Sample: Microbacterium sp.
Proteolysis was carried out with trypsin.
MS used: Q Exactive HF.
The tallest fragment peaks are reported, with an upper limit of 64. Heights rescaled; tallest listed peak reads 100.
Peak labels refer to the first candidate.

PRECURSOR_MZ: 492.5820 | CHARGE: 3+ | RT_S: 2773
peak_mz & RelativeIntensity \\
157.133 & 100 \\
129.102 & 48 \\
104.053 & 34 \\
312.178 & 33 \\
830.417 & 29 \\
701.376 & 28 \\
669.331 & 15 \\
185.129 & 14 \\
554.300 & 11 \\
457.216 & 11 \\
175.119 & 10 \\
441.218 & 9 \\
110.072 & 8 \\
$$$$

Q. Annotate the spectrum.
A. y1 +R 175.119 | y2 +H 312.178 | y3 +E 441.218 | y4 +I 554.300 | y5 +F 701.376 | y6 +E 830.417 | b2 +AL 185.129 | a2 157.133 | Imm-M 104.053 | Imm-H 110.072

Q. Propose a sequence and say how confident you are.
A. ALMSDKEFIEHR
Match confidence: secure, 99%

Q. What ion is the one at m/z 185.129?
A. The m/z 185.129 peak is b2, meaning the first 2 residues (AL), charge 1+.